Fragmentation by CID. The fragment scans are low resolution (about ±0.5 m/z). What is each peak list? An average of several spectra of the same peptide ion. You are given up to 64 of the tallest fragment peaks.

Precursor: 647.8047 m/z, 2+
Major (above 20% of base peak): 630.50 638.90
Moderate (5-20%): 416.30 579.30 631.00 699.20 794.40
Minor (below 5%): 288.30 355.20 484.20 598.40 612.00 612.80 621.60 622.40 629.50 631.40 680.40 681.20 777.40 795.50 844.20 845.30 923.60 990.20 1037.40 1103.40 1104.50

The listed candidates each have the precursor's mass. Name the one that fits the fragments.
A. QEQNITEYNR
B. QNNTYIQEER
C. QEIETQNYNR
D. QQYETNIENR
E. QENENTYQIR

(E)

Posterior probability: 0.99
Peak identities: [(288.30, "y(2)"), (416.30, "y(3)"), (484.20, "b(4)-NH3"), (579.30, "y(4)"), (638.90, "prec-H2O 2+"), (680.40, "y(5)"), (699.20, "b(6)-NH3"), (794.40, "y(6)"), (795.50, "y(6) isotope"), (1037.40, "y(8)"), (1103.40, "b(9)-NH3"), (1104.50, "b(9)-NH3 isotope")]